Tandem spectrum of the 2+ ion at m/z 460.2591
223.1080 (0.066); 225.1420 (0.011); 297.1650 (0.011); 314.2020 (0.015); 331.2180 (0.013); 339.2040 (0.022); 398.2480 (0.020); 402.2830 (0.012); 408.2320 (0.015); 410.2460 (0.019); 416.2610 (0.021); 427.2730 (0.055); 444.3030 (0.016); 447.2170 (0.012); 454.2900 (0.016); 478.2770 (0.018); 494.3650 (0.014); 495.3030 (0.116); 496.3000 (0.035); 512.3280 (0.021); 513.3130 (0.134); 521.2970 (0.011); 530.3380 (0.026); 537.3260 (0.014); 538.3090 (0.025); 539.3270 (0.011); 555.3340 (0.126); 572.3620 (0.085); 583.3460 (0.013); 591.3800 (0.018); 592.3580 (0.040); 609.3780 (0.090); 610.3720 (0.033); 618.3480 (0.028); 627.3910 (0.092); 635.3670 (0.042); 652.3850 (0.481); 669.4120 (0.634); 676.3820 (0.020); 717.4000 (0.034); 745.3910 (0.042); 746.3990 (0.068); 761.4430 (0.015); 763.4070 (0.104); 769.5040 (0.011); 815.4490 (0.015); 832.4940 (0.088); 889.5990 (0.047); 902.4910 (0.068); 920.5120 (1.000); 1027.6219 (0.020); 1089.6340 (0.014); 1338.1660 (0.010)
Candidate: SYPQLRR (prob. 0.99)
Precursor error: +0.1 ppm; Source protein: Annexin A1 (ANXA1, P04083); Position in protein: 229-235; Species: Homo sapiens; Observed mass: 918.504 Da; Stretches of unproven order: S1-Y2
Fragment annotation: 223.1080 = a2, 331.2180 = y2, 339.2040 = int. PQL, 398.2480 = int. QLR, 408.2320 = y6-NH3^2+, 427.2730 = y3-NH3, 444.3030 = y3, 495.3030 = int. PQLR, 555.3340 = y4-NH3, 572.3620 = y4, 652.3850 = y5-NH3, 669.4120 = y5, 717.4000 = a6, 745.3910 = b6, 815.4490 = y6-NH3

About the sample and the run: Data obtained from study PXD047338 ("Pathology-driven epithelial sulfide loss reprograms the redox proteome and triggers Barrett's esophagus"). This sample is of Homo sapiens origin. Experimental condition: material: esophageal biopsy. The proteins were cleaved with trypsin. MS/MS acquired on timsTOF Pro 2.